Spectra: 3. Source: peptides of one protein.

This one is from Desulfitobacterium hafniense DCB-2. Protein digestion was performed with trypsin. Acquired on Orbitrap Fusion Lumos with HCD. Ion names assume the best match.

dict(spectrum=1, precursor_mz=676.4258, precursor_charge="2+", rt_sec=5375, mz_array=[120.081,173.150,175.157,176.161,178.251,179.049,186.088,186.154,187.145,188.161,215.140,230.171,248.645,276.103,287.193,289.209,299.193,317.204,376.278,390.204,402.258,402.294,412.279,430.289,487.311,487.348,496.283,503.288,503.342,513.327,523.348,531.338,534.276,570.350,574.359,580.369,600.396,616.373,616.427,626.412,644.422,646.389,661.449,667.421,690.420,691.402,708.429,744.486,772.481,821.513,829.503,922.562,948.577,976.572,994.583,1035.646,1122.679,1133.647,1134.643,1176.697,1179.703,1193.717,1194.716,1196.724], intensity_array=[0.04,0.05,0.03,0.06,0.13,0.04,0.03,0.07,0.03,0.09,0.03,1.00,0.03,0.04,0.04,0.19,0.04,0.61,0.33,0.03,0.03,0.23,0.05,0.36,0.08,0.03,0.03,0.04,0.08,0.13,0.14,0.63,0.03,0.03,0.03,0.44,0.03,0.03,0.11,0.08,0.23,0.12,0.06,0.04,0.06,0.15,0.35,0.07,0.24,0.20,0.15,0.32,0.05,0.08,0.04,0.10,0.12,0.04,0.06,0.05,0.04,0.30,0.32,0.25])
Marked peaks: 376.278 is y_1, 523.348 is y_2, 580.369 is y_3, 708.429 is y_4, 821.513 is y_5, 922.562 is y_6, 1035.646 is y_7, 317.204 is b_1, 430.289 is b_2, 531.338 is b_3, 644.422 is b_4, 772.481 is b_5, 829.503 is b_6, 976.572 is b_7, 690.420 is y_4-H2O, 691.402 is y_4-NH3, 412.279 is b_2-H2O, 513.327 is b_3-H2O, 626.412 is b_4-H2O, 289.209 is a_1, 402.294 is a_2, 503.342 is a_3, 616.427 is a_4, 744.486 is a_5, 948.577 is a_7, 667.421 is precursor-H2O++, 186.088 is QG internal, 187.145 is IT-CO internal, 215.140 is IT internal, 120.081 is immonium F, 230.171 is whole tag
Shortlist: {"[TMT6plex]-SITIQGFK[TMT6plex]": 0.99}

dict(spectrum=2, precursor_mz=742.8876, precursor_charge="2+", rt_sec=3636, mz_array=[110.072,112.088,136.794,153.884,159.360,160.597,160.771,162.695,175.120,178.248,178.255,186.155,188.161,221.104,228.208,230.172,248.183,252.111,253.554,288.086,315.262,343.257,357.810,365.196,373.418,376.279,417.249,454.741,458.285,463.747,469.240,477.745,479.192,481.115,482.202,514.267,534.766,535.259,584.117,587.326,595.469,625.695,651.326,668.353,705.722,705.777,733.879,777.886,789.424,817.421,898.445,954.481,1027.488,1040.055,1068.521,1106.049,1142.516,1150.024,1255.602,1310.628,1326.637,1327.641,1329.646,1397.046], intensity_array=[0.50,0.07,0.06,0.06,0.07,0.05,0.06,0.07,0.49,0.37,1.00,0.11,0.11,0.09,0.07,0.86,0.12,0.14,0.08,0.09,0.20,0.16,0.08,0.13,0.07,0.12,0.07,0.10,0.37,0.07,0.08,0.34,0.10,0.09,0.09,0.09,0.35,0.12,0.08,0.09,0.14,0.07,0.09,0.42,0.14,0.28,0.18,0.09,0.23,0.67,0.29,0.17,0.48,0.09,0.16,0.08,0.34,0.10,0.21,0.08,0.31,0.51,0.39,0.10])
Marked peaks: 175.120 is y_1, 417.249 is y_3, 668.353 is y_5, 898.445 is y_7, 1027.488 is y_8, 1142.516 is y_9, 343.257 is b_1, 458.285 is b_2, 587.326 is b_3, 817.421 is b_5, 954.481 is b_6, 477.745 is b_6++, 1068.521 is b_7, 534.766 is b_7++, 514.267 is y_4-NH3, 651.326 is y_5-NH3, 315.262 is a_1, 789.424 is a_5, 733.879 is precursor-H2O++, 252.111 is HN internal, 365.196 is HNL internal, 482.202 is TEHN internal, 110.072 is immonium H, 112.088 is immonium R-NH3, 230.172 is whole tag
Shortlist: {"[TMT6plex]-LDETEHNLER": 0.99}

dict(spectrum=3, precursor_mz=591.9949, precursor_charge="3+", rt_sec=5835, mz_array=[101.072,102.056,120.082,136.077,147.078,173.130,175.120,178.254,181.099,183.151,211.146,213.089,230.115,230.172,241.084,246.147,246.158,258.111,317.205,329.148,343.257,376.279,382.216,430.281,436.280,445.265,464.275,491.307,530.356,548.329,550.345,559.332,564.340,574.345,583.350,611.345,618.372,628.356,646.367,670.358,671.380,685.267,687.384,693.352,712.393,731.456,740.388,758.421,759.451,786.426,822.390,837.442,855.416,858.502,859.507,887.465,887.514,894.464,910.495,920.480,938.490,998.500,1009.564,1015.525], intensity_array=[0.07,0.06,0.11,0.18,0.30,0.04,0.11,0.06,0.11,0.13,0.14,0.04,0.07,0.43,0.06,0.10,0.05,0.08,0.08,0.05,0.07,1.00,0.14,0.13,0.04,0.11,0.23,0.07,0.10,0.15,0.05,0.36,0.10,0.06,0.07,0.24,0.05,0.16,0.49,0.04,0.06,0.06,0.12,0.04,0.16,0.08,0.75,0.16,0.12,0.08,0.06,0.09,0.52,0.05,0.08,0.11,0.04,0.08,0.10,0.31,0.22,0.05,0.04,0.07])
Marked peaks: 175.120 is y_1, 246.158 is y_2, 430.281 is y_4, 687.384 is y_6, 758.421 is y_7, 887.465 is y_8, 1015.525 is y_9, 343.257 is b_1, 559.332 is b_3, 646.367 is b_4, 759.451 is b_5, 887.514 is b_6, 670.358 is y_6-NH3, 998.500 is y_9-NH3, 628.356 is b_4-H2O, 618.372 is a_4, 731.456 is a_5, 329.148 is QEA internal, 101.072 is immonium Q, 102.056 is immonium E, 230.172 is whole tag
Shortlist: {"[TMT6plex]-LTDSIQEAQEALAR": 0.99}

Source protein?
Chromosome partition protein Smc (smc, Q24U48).

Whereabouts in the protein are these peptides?
SITIQGFK (13-20), LDETEHNLER (189-198), LTDSIQEAQEALAR (791-804).

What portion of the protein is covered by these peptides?
In residues: 32 of 1198, or 3%.